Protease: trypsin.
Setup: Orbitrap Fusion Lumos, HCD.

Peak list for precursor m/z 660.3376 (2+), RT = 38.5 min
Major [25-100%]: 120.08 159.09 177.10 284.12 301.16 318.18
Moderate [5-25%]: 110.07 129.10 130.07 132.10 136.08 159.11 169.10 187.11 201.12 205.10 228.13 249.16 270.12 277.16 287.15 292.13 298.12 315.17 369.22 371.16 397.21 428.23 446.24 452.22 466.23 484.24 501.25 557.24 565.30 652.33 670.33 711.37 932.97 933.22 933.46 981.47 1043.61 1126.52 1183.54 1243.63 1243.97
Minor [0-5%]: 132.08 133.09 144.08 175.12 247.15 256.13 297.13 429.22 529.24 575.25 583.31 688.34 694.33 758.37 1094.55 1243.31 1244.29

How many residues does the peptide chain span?
The peptide is 12 residues long.

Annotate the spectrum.
ion	m/z
y1 +L	132.10
y2 +W	318.18
y3 +Q	446.24
b2 +GF	205.10
b3 +S	292.13
b6 +PAD	575.25
b7 +I	688.34
y3-H2O	428.23
b6-H2O	557.24
b7-H2O	670.33
a2	177.10
int(SPA)	256.13
int(PAD)	284.12
int(SPAD)	371.16
int(PADI)	397.21
int(PADIS)	484.24
int(SVQW)	501.25
int(PADISV)	583.31
immonium F	120.08
immonium W	159.09

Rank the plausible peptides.
GFSPADISVQWL 99%

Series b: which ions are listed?
b2, b3, b6 and b7.

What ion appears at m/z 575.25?
mz=575.25; ion=b6; description=the first 6 residues (GFSPAD), charge 1+

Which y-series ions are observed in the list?
y1, y2 and y3.